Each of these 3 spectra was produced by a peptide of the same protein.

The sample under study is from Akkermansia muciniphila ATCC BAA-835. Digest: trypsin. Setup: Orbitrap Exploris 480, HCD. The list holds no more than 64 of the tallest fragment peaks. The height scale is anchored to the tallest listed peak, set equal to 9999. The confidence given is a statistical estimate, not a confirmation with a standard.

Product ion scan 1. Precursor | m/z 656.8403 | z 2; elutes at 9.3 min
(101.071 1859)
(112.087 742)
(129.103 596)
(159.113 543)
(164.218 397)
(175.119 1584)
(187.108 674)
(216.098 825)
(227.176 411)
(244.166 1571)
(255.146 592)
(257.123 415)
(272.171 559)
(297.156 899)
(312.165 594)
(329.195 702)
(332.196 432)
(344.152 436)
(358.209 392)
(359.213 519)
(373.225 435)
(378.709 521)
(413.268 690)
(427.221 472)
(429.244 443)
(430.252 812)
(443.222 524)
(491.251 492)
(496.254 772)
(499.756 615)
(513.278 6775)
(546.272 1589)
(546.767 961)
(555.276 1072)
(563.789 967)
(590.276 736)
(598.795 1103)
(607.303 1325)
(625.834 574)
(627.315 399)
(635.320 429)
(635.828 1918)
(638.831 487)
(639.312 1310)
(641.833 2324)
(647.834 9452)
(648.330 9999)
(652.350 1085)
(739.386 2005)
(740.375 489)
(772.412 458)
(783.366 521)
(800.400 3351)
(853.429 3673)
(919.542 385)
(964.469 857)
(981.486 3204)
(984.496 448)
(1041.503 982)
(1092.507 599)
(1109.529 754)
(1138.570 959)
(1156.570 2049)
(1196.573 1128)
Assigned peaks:
| m/z | ion |
|---|---|
| 175.12 | y1+ |
| 272.17 | y2+ |
| 329.20 | y3+ |
| 513.28 | y5+ |
| 378.71 | y7++ |
| 499.76 | y9++ |
| 563.79 | y10++ |
| 607.30 | y11++ |
| 187.11 | b2+ |
| 443.22 | b4+ |
| 800.40 | b7+ |
| 984.50 | b9+ |
| 1041.50 | b10+ |
| 1138.57 | b11+ |
| 255.15 | y2-NH3+ |
| 312.17 | y3-NH3+ |
| 496.25 | y5-NH3+ |
| 652.35 | y6-NH3+ |
| 739.39 | y7-NH3+ |
| 853.43 | y8-NH3+ |
| 427.22 | y8-NH3++ |
| 981.49 | y9-NH3+ |
| 491.25 | y9-NH3++ |
| 1109.53 | y10-NH3+ |
| 555.28 | y10-NH3++ |
| 1196.57 | y11-NH3+ |
| 598.80 | y11-NH3++ |
| 297.16 | b3-H2O+ |
| 783.37 | b7-NH3+ |
| 159.11 | a2+ |
| 647.83 | precursor-H2O++ |
| 648.33 | precursor-NH3++ |
| 216.10 | int(SQ) |
| 257.12 | int(QQ) |
| 101.07 | Q immonium |
| 112.09 | R-NH3 immonium |
Matches:
1. VSQQNSRPSGPR (prob. 99%)

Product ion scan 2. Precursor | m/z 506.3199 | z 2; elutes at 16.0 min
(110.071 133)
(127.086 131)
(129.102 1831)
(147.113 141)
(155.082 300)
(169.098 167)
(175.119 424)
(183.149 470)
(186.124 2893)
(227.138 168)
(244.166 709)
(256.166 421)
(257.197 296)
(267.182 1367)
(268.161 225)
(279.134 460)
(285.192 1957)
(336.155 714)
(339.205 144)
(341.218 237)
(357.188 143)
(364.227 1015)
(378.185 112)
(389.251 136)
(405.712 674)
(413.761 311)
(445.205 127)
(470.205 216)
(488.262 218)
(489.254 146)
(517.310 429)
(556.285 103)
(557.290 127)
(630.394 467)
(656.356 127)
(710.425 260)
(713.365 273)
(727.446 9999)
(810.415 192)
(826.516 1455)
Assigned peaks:
| m/z | ion |
|---|---|
| 175.12 | y1+ |
| 389.25 | y3+ |
| 517.31 | y4+ |
| 630.39 | y5+ |
| 727.45 | y6+ |
| 364.23 | y6++ |
| 826.52 | y7+ |
| 413.76 | y7++ |
| 186.12 | b2+ |
| 285.19 | b3+ |
| 710.43 | y6-NH3+ |
| 169.10 | b2-NH3+ |
| 267.18 | b3-H2O+ |
| 257.20 | a3+ |
| 339.21 | int(PLQ) |
Matches:
1. GKVPLQTLR (prob. 99%)

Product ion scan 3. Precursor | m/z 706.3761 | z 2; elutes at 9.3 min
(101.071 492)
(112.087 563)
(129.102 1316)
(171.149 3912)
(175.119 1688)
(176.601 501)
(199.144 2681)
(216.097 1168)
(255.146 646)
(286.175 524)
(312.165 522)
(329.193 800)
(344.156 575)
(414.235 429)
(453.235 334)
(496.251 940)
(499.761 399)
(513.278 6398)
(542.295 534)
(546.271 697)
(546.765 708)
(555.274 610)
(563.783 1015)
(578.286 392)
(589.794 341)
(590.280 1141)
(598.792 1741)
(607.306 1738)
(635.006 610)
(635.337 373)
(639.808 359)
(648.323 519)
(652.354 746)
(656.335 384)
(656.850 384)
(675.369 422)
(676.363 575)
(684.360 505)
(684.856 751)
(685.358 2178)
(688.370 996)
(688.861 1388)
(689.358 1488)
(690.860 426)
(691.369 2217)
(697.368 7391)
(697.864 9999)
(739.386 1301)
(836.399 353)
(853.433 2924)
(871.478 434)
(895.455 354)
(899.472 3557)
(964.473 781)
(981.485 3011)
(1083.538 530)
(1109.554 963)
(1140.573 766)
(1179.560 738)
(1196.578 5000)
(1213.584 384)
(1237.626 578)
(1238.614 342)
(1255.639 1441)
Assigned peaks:
| m/z | ion |
|---|---|
| 175.12 | y1+ |
| 329.19 | y3+ |
| 513.28 | y5+ |
| 499.76 | y9++ |
| 563.78 | y10++ |
| 1213.58 | y11+ |
| 607.31 | y11++ |
| 199.14 | b2+ |
| 286.18 | b3+ |
| 414.24 | b4+ |
| 542.30 | b5+ |
| 656.34 | b6+ |
| 899.47 | b8+ |
| 1083.54 | b10+ |
| 1140.57 | b11+ |
| 1237.63 | b12+ |
| 255.15 | y2-NH3+ |
| 312.17 | y3-NH3+ |
| 496.25 | y5-NH3+ |
| 652.35 | y6-NH3+ |
| 739.39 | y7-NH3+ |
| 853.43 | y8-NH3+ |
| 981.49 | y9-NH3+ |
| 1109.55 | y10-NH3+ |
| 555.27 | y10-NH3++ |
| 1196.58 | y11-NH3+ |
| 598.79 | y11-NH3++ |
| 648.32 | y12-NH3++ |
| 171.15 | a2+ |
| 871.48 | a8+ |
| 697.37 | precursor-H2O++ |
| 697.86 | precursor-NH3++ |
| 216.10 | int(SQ) |
| 344.16 | int(SQQ) |
| 101.07 | Q immonium |
| 112.09 | R-NH3 immonium |
Matches:
1. VVSQQNSRPSGPR (prob. 99%)

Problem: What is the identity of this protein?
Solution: Small ribosomal subunit protein uS3 (rpsC, B2UMT3).

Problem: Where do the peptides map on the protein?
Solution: GKVPLQTLR (173-181), VVSQQNSRPSGPR (210-222), VSQQNSRPSGPR (211-222).

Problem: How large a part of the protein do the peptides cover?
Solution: 10%, that is 22 of 229 residues.